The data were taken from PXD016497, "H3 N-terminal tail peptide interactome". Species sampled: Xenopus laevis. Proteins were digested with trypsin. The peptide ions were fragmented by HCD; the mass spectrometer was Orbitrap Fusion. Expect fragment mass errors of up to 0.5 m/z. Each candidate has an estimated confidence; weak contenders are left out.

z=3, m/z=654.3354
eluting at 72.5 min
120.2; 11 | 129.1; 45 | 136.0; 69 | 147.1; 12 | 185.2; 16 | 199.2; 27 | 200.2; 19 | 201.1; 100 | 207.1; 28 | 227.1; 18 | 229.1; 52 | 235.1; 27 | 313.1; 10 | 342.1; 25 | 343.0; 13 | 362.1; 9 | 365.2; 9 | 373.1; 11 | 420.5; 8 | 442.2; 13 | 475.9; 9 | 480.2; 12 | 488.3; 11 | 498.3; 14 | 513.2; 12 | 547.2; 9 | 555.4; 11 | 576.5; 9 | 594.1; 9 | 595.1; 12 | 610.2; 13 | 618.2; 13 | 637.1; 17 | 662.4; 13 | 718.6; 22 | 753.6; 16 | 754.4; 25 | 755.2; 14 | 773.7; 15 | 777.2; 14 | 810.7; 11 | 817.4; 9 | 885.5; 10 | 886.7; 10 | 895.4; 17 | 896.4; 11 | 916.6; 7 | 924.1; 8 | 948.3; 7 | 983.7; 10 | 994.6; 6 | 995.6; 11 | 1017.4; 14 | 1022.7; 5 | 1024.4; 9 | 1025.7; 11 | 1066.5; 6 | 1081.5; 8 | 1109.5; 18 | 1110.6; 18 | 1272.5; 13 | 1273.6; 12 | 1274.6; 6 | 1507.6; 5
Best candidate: DLLIAYYDVDYEKNVK
Certainty: 99%
Modifications: none
Chemical formula: C91H137N19O29
Calculated mass: 1959.9830 Da
Precursor error: +0.7 ppm
Bond coverage: 10 of 15
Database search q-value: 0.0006
Interpreted peaks: 129.1 [y1-H2O], 136.0 [Y immonium], 147.1 [y1], 201.1 [a2], 229.1 [b2], 342.1 [b3], 488.3 [y4], 555.4 [y9 2+], 637.1 [y10 2+], 718.6 [y11 2+], 753.6 [y12 2+], 810.7 [y13 2+], 895.4 [y7], 896.4 [y7 13C], 994.6 [y8], 1066.5 [b9], 1109.5 [y9], 1272.5 [y10], 1273.6 [y10 13C]